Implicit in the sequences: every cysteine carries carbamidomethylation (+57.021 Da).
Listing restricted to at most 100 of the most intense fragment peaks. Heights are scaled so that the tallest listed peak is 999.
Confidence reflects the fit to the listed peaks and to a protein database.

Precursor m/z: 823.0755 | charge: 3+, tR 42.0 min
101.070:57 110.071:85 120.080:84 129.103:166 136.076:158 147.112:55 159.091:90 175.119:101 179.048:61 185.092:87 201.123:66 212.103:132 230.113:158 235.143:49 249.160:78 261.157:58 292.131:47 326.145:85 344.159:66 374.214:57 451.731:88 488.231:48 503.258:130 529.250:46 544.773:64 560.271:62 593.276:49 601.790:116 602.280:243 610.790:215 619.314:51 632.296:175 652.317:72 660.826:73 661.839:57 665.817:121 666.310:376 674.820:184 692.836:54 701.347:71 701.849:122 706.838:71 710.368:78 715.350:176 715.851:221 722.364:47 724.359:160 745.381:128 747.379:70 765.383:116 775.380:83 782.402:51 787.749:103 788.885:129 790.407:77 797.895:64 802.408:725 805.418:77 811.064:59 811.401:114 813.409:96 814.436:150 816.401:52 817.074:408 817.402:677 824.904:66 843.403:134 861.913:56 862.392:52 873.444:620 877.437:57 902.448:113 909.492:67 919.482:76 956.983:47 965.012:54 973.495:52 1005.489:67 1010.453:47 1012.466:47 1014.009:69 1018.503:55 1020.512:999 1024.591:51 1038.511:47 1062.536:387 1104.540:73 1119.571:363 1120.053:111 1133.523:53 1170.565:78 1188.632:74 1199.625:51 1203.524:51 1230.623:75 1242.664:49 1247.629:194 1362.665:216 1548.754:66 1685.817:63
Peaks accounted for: y9 1020.512; y7 802.408; parent-NH3³⁺ 817.402; y8 873.444; parent-H2O³⁺ 817.074; y18²⁺ 1062.536; b6-NH3 666.310; y10 1119.571; b10-NH3²⁺ 602.280; b12-NH3²⁺ 715.851; y12 1362.665; b10²⁺ 610.790; y11 1247.629; b11²⁺ 674.820; b12-H2O²⁺ 715.350; y5 632.296; b12²⁺ 724.359; b2 230.113; y14²⁺ 843.403; b2-H2O 212.103; y4 503.258; b13-H2O²⁺ 788.885; y6 745.381; b11-H2O²⁺ 665.817; b7-NH3 765.383; b10-H2O²⁺ 601.790; b8-NH3 902.448; y1 175.119; imm(W) 159.091; b8-NH3²⁺ 451.731; b3-H2O 326.145; imm(H) 110.071; imm(F) 120.080; b8 919.482; y11-NH3 1230.623; y17²⁺ 1014.009; y17-NH3²⁺ 1005.489; b3 344.159; y13 1548.754; b14-NH3²⁺ 824.904; b9-NH3²⁺ 544.773; b13²⁺ 797.895; y14 1685.817; y3 374.214; a1 101.070; b15²⁺ 861.913; b7 782.402; b18-H2O²⁺ 1038.511; y16²⁺ 956.983
Possible peptides:
1) QTNPNKVHWDQVFAGLEEQAR, secure, 99%
Modified residues: none
Calculated monoisotopic mass: 2466.2040 Da
Explained intensity: 72%
Neutral mass: 2466.205 Da
Stretches of unproven order: Q1-T2, K6-V7, Q19-A20

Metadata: Conditions of this sample: run type: standard. The peptide ions were fragmented by HCD. Material: synthetic peptides.